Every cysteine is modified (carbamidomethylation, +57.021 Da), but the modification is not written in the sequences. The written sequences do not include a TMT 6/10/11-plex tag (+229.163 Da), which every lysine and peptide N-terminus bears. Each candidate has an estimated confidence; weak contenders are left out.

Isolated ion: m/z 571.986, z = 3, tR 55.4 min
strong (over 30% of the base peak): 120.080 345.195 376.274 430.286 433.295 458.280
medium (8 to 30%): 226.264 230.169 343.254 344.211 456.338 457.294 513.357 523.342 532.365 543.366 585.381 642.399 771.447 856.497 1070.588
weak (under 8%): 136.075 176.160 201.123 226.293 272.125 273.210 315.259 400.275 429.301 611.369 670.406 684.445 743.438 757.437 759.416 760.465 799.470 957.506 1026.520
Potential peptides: {"IGIEEADSFFK": "99%"}
Modifications: only the fixed ones; Calculated mass: 1712.9391 Da; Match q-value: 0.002; Protein match: BLOC-2 complex member HPS3 (HPS3, Q969F9); Position in protein: 754-764; Neutral mass: 1712.936 Da
Marked peaks: 120.080: immonium F, 230.169: whole tag, 315.259: a1, 343.254: b1, 376.274: y1, 400.275: b2, 513.357: b3, 523.342: y2, 642.399: b4, 670.406: y3, 757.437: y4, 771.447: b5, 957.506: b7, 1026.520: b8-18

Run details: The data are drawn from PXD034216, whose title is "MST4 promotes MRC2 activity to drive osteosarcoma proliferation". The specimen is from Homo sapiens. The sample: strain: SaOS-2; material: osteosarcoma cells; tmt mix: MST4 overexpression and empty vector control, three replicates each. Cleaved with trypsin. Mass spectrometer Orbitrap Fusion, fragmentation HCD.